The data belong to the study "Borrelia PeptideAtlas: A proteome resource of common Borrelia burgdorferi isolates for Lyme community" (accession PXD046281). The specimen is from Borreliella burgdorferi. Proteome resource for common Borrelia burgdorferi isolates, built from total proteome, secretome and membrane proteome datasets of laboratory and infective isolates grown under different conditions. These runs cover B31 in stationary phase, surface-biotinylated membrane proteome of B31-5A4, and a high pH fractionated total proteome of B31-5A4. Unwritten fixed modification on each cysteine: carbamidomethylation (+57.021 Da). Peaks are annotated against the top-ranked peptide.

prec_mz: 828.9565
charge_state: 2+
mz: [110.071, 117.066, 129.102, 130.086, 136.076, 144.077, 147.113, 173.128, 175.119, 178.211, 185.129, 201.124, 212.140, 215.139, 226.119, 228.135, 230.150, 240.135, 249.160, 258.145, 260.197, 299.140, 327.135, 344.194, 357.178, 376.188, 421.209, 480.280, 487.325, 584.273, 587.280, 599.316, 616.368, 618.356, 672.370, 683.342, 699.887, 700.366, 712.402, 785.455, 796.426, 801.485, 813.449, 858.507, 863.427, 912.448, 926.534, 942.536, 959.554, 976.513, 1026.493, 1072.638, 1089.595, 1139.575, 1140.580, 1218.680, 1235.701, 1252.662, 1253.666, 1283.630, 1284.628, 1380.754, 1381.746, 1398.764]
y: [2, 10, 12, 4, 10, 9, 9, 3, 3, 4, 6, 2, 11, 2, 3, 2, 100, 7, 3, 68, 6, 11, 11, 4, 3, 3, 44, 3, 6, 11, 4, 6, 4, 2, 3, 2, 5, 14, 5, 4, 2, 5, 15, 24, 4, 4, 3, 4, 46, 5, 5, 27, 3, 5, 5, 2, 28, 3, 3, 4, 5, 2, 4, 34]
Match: no confident match
Neutral mass: 1655.898 Da